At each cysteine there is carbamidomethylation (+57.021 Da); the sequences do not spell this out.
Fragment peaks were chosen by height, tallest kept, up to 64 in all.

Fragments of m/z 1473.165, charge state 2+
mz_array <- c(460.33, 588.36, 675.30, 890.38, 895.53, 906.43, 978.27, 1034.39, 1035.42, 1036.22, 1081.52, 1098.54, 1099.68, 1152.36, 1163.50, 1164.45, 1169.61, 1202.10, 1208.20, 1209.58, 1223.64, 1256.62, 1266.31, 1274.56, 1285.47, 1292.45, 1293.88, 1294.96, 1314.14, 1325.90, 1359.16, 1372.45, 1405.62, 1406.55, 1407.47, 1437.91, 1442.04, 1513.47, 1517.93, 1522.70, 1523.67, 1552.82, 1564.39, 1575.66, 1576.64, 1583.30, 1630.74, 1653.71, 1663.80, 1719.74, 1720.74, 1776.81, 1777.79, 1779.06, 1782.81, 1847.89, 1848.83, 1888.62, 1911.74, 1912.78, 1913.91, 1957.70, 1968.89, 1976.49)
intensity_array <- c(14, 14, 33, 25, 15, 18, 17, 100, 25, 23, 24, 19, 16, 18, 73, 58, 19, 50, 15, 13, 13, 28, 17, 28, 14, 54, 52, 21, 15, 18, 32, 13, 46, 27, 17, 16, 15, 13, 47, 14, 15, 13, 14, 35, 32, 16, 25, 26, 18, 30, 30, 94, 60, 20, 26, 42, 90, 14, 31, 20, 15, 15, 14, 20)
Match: VEEGQGQGQGQAGGSGLLEEGSGSASGAGGGGGR
Estimated confidence: 99%
PTMs: none; Formula: C114H185N41O51; Monoisotopic mass: 2944.3143 Da; Share of listed intensity explained: 64%; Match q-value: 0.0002; From protein: Small ribosomal subunit protein mS29 (CHLRE_03g176700v5, A0A2K3DXG4); Location: 245-278
Peak identities:
y(6)	460.33
y(8)	588.36
y(9)	675.30
y(12)	890.38
y(14)	1034.39
y(14) M+1	1035.42
b(11)-17	1081.52
b(11)	1098.54
b(11) M+1	1099.68
b(12)-17	1152.36
y(15)	1163.50
y(15) M+1	1164.45
b(12)	1169.61
y(29)^2+	1202.10
b(13)-17	1209.58
y(16)-18	1274.56
y(16)	1292.45
y(32)^2+	1359.16
y(17)	1405.62
y(17) M+1	1406.55
b(17)-18	1522.70
b(17)-17	1523.67
y(19)	1575.66
y(19) M+1	1576.64
b(18)	1653.71
y(21)	1719.74
y(21) M+1	1720.74
y(22)	1776.81
y(22) M+1	1777.79
b(19)	1782.81
y(23)	1847.89
b(20)	1911.74
b(20) M+1	1912.78
b(21)	1968.89

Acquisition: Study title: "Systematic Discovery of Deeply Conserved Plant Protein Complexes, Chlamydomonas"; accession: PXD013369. The sample is from Chlamydomonas reinhardtii. The proteins had been digested by trypsin. The fragment scans are low resolution (about ±0.5 m/z).